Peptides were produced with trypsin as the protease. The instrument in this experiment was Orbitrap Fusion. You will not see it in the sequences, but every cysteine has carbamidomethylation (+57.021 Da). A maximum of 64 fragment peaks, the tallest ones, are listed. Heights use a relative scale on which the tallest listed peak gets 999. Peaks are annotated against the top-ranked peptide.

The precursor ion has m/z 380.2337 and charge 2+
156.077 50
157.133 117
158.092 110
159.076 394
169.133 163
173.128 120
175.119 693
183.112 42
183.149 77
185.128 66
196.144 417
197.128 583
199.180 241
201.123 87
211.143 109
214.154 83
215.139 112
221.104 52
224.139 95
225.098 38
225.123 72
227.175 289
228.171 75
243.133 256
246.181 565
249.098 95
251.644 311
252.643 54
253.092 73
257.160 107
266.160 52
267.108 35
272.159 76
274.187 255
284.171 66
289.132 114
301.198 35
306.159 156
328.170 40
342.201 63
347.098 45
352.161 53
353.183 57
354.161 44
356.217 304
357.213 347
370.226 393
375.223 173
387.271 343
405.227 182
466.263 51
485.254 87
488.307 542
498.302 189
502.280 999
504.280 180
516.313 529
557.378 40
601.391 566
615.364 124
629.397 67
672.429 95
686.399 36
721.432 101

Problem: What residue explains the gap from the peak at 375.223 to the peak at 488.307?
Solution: For a gap of 113.084, the match is leucine or isoleucine (L/I), with residue mass 113.084.

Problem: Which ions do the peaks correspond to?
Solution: 159.076 -> b2; 228.171 -> y2-H2O; 246.181 -> y2; 272.159 -> b3; 301.198 -> y5++; 342.201 -> int LEV; 356.217 -> int LLE; 357.213 -> y3-H2O; 375.223 -> y3; 488.307 -> y4; 601.391 -> y5; 672.429 -> y6

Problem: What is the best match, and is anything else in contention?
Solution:
  SALLEVK | firm